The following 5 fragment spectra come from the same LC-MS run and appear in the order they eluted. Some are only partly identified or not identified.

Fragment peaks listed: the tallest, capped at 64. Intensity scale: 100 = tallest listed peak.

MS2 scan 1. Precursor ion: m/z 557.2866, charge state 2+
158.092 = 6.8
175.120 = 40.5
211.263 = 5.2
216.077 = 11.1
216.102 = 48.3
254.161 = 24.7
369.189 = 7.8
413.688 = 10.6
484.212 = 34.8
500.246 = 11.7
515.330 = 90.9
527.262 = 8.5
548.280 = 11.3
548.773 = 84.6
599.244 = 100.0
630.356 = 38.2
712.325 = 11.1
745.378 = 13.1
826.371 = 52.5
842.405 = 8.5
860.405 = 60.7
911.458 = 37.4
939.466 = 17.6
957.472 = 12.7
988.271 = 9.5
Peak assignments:
175.120 y1 +R
515.330 y4 +LNL
630.356 y5 +D
745.378 y6 +D
860.405 y7 +D
254.161 b2 +PR
369.189 b3 +D
484.212 b4 +D
599.244 b5 +D
712.325 b6 +L
826.371 b7 +N
413.688 b7(2+)
939.466 b8 +L
158.092 y1-NH3
842.405 y7-H2O
500.246 y8-NH3(2+)
911.458 a8
548.280 prec-H2O(2+)
548.773 prec-NH3(2+)
Proposed sequence: PRDDDLNLR (confidence 99%)
Formula: C45H76N16O17; Error: +1.1 ppm; Taxon: Bos taurus

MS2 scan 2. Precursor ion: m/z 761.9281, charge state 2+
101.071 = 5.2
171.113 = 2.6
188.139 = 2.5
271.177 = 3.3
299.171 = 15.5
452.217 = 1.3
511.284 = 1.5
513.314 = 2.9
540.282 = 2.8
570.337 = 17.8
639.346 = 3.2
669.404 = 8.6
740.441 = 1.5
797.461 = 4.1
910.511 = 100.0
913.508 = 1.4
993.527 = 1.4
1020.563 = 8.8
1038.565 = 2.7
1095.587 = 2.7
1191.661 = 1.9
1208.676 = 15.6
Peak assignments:
513.314 y5
570.337 y6 +G
669.404 y7 +V
740.441 y8 +A
797.461 y9 +G
271.177 y2-NH3
101.071 imm(Q)
Proposed sequence: DGRIGQPGAVGPAGIR as its M+2 isotope (confidence 90%)
Formula: C64H109N23O20; Taxon: Bos taurus

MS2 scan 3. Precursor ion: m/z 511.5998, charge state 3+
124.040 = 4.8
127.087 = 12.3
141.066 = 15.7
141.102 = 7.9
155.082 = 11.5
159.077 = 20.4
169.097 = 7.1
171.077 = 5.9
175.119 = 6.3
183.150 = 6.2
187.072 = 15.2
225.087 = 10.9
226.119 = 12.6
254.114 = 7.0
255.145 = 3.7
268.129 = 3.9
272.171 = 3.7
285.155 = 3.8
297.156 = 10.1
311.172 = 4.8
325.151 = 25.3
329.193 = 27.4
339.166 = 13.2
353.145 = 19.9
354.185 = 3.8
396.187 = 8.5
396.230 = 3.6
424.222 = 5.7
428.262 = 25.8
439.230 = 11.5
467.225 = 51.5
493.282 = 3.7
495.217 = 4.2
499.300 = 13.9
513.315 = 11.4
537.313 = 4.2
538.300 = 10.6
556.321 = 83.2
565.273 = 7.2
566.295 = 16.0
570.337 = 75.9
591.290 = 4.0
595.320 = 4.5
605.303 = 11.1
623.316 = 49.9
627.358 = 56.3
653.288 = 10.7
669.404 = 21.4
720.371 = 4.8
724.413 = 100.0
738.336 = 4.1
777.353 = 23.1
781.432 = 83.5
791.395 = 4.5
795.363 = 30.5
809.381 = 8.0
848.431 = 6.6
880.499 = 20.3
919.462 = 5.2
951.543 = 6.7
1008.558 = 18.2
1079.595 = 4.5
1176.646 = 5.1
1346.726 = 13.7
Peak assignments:
175.119 y1 +R
272.171 y2 +P
329.193 y3 +G
428.262 y4 +V
499.300 y5 +A
556.321 y6 +G
627.358 y7 +A
724.413 y8 +P
781.432 y9 +G
880.499 y10 +V
951.543 y11 +A
1008.558 y12 +G
1079.595 y13 +A
1176.646 y14 +P
1346.726 y16 +P[+15.9949]G
187.072 b2 +GE
653.288 b8
809.381 b10 +VG
255.145 y2-NH3
159.077 a2
127.087 int. GP-CO
141.102 int. PA-CO
155.082 int. GP
169.097 int. PA
171.077 int. P[+15.9949]G
226.119 int. GPA
268.129 int. P[+15.9949]GP
285.155 int. GAVG
297.156 int. PAGA
339.166 int. P[+15.9949]GPA
396.187 int. P[+15.9949]GPAG
467.225 int. P[+15.9949]GPAGA
Proposed sequence: GEP[+15.9949]GPAGAVGPAGAVGPR (confidence 70%)

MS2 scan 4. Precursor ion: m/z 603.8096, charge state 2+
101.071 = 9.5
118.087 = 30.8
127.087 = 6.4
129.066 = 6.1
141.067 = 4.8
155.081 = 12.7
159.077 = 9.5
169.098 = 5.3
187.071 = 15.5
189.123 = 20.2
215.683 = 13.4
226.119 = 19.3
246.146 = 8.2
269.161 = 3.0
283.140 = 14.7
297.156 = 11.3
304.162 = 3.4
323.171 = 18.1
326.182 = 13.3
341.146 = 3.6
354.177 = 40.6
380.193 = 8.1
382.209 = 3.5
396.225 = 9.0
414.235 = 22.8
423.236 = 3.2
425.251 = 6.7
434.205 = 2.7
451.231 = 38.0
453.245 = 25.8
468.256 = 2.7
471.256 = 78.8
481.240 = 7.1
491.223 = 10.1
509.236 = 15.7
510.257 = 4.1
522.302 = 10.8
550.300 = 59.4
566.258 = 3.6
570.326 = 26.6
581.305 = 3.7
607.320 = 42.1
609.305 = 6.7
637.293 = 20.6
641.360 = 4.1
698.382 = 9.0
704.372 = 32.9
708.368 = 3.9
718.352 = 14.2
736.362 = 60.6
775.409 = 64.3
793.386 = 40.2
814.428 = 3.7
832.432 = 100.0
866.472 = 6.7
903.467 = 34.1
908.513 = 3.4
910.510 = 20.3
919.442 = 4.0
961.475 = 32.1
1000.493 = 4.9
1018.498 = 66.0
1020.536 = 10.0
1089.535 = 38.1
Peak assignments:
118.087 y1 +V
189.123 y2 +A
246.146 y3 +G
414.235 y5 +PA
471.256 y6 +G
570.326 y7 +V
641.360 y8 +A
698.382 y9 +G
866.472 y11 +PA
187.071 b2 +GE
341.146 b4 +PG
509.236 b6 +PA
566.258 b7 +G
637.293 b8 +A
736.362 b9 +V
793.386 b10 +G
961.475 b12 +PA
1018.498 b13 +G
1089.535 b14 +A
491.223 b6-H2O
718.352 b9-H2O
1000.493 b13-H2O
159.077 a2
481.240 a6
708.368 a9
101.071 int. AG-CO
127.087 int. PG-CO
129.066 int. AG
155.081 int. PG
169.098 int. PA
226.119 int. GPA
283.140 int. GPAG
297.156 int. PAGA
323.171 int. PGPA
380.193 int. PGPAG
396.225 int. PAGAV
451.231 int. PGPAGA
453.245 int. PAGAVG
Proposed sequence: GEPGPAGAVGPAGAV (confidence 99%)
Formula: C52H83N15O18; Error: +0.5 ppm; Taxon: Bos taurus

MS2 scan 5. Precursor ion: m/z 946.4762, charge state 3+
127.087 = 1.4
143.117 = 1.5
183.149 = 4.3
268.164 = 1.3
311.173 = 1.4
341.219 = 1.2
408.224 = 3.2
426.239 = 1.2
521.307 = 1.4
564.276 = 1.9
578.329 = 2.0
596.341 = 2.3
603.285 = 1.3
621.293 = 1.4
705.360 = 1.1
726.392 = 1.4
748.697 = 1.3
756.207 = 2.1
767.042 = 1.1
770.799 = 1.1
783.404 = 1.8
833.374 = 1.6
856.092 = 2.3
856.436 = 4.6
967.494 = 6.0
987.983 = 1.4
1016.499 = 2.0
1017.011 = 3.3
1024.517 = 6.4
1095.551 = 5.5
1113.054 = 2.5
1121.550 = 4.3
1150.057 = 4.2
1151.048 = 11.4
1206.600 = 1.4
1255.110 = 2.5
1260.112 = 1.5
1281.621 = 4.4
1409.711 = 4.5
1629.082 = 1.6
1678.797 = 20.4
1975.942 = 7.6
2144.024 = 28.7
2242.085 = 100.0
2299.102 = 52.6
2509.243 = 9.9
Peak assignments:
726.392 y8
783.404 y9 +G
967.494 y11 +PS
1024.517 y12 +G
1095.551 y13 +A
1281.621 y15 +GE
1409.711 y16 +K
705.360 y16(2+)
1678.797 y19 +PGD
987.983 y23(2+)
1016.499 y24(2+) +G
2242.085 y26 +PP[+15.9949]
1121.550 y26(2+)
2299.102 y27 +G
1150.057 y27(2+)
1206.600 y28(2+) +I
2509.243 y29 +P
1255.110 y29(2+)
856.092 y30(3+) +G
426.239 b5
596.341 b7 +IG
311.173 b4-H2O
408.224 b5-H2O
521.307 b6-H2O
578.329 b7-H2O
143.117 a2
268.164 int. GPI
Proposed sequence: GLTGPIGPP[+15.9949]GPAGAPGDKGEAGPSGPAGPTGAR (confidence 35%)

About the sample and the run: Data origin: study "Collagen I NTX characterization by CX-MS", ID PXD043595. Taxonomy: Bos taurus. Recorded for this sample: material: tendon collagen I; extract: cyanogen bromide then trypsin digest. The protease used was trypsin. The experiment used Q Exactive HF as its mass spectrometer.